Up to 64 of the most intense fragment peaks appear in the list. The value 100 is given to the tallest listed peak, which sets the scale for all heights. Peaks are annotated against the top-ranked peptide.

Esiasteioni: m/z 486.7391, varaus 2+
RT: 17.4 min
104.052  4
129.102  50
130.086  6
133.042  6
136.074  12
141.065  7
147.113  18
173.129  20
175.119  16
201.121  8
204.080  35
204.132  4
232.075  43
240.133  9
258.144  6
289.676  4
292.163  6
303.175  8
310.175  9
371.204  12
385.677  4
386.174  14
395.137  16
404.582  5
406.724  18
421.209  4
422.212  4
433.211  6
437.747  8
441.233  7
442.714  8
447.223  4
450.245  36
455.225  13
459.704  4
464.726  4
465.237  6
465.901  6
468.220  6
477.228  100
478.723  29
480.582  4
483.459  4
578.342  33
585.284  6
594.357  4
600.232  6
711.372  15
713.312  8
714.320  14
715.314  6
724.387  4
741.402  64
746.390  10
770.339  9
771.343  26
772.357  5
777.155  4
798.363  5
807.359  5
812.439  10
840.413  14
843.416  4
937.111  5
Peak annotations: 175.12 [y1], 303.18 [y2], 450.25 [y3], 578.34 [y4], 289.68 [y4^2], 741.40 [y5], 371.20 [y5^2], 812.44 [y6], 406.72 [y6^2], 232.08 [b2], 395.14 [b3], 798.36 [b6], 133.04 [a1], 204.08 [a2], 136.07 [imm(Y)]
Peptide: C[Carbamidomethyl]AYKFQR
Reliability: 0.99
Formula: C43H65N13O11S | Theoretical neutral mass: 971.4647 Da | Error: -1.1 ppm | Explained intensity: 37% | Measured neutral mass: 971.464 Da | Residues whose order the peaks leave open: none

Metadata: Sample details: run type: standard. MS/MS fragmentation: HCD. Material: synthetic peptides.